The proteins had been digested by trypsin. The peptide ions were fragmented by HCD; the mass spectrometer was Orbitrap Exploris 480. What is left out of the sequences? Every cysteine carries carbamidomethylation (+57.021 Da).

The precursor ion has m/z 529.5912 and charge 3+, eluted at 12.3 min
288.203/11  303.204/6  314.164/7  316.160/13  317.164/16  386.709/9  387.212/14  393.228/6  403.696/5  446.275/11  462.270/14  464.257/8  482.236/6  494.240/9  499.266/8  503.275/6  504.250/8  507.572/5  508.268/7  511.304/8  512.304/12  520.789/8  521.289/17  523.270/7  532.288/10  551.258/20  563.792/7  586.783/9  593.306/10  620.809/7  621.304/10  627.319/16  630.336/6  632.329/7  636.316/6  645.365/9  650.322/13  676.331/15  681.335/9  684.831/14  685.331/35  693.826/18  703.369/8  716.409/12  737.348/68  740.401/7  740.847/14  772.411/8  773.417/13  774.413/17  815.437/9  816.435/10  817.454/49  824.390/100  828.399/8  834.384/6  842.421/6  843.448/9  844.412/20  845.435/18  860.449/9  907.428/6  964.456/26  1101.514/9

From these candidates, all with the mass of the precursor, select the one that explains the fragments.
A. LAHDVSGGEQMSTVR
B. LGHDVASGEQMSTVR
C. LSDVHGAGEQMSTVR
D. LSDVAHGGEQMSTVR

Candidate D, LSDVAHGGEQMSTVR. Totals of matched b and y ions: 5 for A, 4 for B, 7 for C and 10 for D.

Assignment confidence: 0.99
Fragment assignments: 462.27: y4, 551.26: y10++, 586.78: y11++, 593.31: y5, 627.32: y12-H2O++, 636.32: y12++, 684.83: y13-H2O++, 693.83: y13++, 703.37: y6-H2O, 737.35: b8, 907.43: y8, 964.46: y9, 1101.51: y10